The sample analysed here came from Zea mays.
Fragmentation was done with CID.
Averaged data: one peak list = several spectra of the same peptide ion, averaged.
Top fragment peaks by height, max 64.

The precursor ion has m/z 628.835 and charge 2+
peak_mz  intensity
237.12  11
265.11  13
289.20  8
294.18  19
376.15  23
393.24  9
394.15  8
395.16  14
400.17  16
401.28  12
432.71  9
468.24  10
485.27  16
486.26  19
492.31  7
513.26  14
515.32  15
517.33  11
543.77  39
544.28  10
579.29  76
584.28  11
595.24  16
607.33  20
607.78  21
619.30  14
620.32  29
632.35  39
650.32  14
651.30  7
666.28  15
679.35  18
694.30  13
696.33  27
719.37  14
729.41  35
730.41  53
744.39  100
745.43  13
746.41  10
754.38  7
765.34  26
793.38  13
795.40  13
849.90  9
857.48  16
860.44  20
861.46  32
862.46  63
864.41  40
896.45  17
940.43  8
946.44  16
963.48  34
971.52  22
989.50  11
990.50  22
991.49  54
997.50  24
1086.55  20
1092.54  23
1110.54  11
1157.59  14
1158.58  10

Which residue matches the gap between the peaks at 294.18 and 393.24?
A gap of 99.06 fits valine (V), residue mass 99.07.

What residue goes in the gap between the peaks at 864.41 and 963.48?
The two peaks differ by 99.07; this matches valine (V), residue mass 99.07.

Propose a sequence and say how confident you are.
  VADNIHDVVFK (firm)

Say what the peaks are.
y2 at 294.18, y3 at 393.24, b4 at 400.17, b8²⁺ at 432.71, a5 at 485.27, y8²⁺ at 486.26, y4 at 492.31, b5 at 513.26, y9²⁺ at 543.77, y10²⁺ at 579.29, y5 at 607.33, precursor-NH3²⁺ at 620.32, b6 at 650.32, y6 at 744.39, b7 at 765.34, y7 at 857.48, b8 at 864.41, b9-NH3 at 946.44, b9 at 963.48, y8 at 971.52, y9 at 1086.55, b10-H2O at 1092.54, b10 at 1110.54, y10 at 1157.59, y10 M+1 at 1158.58